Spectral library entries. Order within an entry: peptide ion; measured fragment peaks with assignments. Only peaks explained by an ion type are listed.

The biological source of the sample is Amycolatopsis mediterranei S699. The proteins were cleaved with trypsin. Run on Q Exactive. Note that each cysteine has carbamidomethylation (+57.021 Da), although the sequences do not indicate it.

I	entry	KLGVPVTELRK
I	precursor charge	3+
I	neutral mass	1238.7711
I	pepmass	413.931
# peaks
	86.097	19 [immonium L/I]
	102.055	5 [immonium E]
	129.102	42 [y1-H2O]
	130.086	5 [y1-NH3]
	147.113	7 [y1]
	169.133	16 [int(VP-CO)]
	197.128	14 [int(VP)]
	201.122	3 [int(VT)]
	203.103	3 [int(TE-CO)]
	225.159	4 [b2-NH3]
	231.097	2 [int(TE)]
	242.187	3 [b2]
	248.168	6 [b5++]
	264.169	3 [y4-H2O++]
	323.698	11 [y5++]
	370.280	6 [a4]
	381.250	23 [b4-NH3]
	398.275	69 [b4]
	416.298	26 [y3]
	421.758	36 [y7++]
	467.333	8 [a5]
	478.302	4 [b5-NH3]
	495.329	25 [b5]
	500.285	4 [int(TELR)]
	545.339	25 [y4]
	566.403	4 [a6]
	594.400	10 [b6]
	628.379	6 [y5-H2O]
	629.364	5 [y5-NH3]
	646.388	100 [y5]
	696.400	4 [int(PVTELR)]
	745.455	12 [y6]
	842.510	21 [y7]
END
Confidence: secure

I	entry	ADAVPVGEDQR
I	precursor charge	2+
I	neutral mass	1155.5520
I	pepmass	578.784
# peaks
	143.118	5 [int(AV-CO)]
	159.077	2 [a2]
	169.133	9 [int(VP-CO)]
	171.113	4 [int(AV)]
	175.119	3 [y1]
	187.071	12 [b2]
	197.129	5 [int(VP)]
	230.113	5 [a3]
	240.098	2 [b3-H2O]
	258.108	56 [b3]
	286.140	2 [int(DAV)]
	303.177	21 [y2]
	329.182	11 [a4]
	357.176	4 [b4]
	400.698	19 [y7++]
	418.206	2 [y3]
	498.220	3 [int(PVGED)]
	604.268	13 [y5]
	703.332	6 [y6]
	782.378	2 [y7-H2O]
	783.361	4 [y7-NH3]
	800.389	100 [y7]
	899.461	2 [y8]
END
Confidence: secure

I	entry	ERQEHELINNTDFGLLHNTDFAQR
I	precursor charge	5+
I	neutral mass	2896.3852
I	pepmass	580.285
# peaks
	243.133	20 [int(EL)]
	252.108	8 [int(HN)]
	286.150	7 [b2]
	318.180	9 [int(FGL)]
	320.126	8 [int(DFG)]
	340.660	7 [b5++]
	374.214	10 [y3]
	405.177	62 [b6++]
	452.717	26 [b7-H2O++]
	461.722	100 [b7++]
	485.726	7 [y8-H2O++]
	494.734	35 [y8++]
	504.265	8 [y4-NH3]
	518.262	31 [b8++]
	521.286	37 [y4]
	543.260	8 [b4]
	551.277	17 [y9++]
	575.286	65 [b9++]
	623.791	21 [b10-NH3++]
	632.306	40 [b10++]
	680.307	10 [b5]
	709.857	48 [y12++]
	737.357	26 [y6]
	740.343	19 [b12++]
	758.865	7 [y13-NH3++]
	767.383	37 [y13++]
	809.358	18 [b6]
	851.400	69 [y7]
	922.438	79 [b7]
	988.452	37 [y8]
	1035.521	37 [b8]
END
Confidence: secure

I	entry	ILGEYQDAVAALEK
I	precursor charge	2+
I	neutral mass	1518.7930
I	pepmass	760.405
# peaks
	129.102	7 [y1-H2O]
	130.086	6 [y1-NH3]
	136.075	25 [immonium Y]
	147.112	7 [y1]
	171.112	6 [int(LG)]
	187.071	5 [int(GE)]
	199.180	100 [a2]
	227.175	40 [b2]
	258.146	6 [y2-H2O]
	276.156	13 [y2]
	284.196	21 [b3]
	292.129	8 [int(YQ)]
	300.155	24 [int(LGE)]
	350.133	8 [int(GEY)]
	385.246	5 [a4]
	389.238	6 [y3]
	413.237	9 [b4]
	460.274	23 [y4]
	531.314	41 [y5]
	630.381	16 [y6]
	701.416	20 [y7]
	816.445	46 [y8]
	927.467	14 [y9-NH3]
	944.499	35 [y9]
	1107.567	38 [y10]
	1293.637	68 [y12]
	1406.697	5 [y13]
END
Confidence: secure

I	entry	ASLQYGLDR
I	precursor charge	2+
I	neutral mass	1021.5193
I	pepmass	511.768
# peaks
	84.045	6 [immonium Q-NH3]
	86.097	100 [immonium L/I]
	101.071	14 [immonium Q]
	131.081	9 [a2]
	136.076	7 [immonium Y]
	141.066	2 [b2-H2O]
	159.076	15 [b2]
	173.128	12 [int(SL-CO)]
	175.119	23 [y1]
	201.124	6 [int(SL)]
	229.117	2 [int(LD)]
	242.149	20 [int(LQ)]
	254.149	19 [b3-H2O]
	272.162	2 [b3]
	273.119	2 [y2-NH3]
	290.147	6 [y2]
	329.184	2 [int(SLQ)]
	367.183	13 [y6-H2O++]
	400.217	3 [b4]
	403.229	2 [y3]
	460.251	43 [y4]
	623.313	89 [y5]
	716.357	2 [b7-NH3]
	733.356	3 [y6-H2O]
	734.347	22 [y6-NH3]
	751.371	50 [y6]
	864.457	15 [y7]
	951.486	2 [y8]
END
Confidence: secure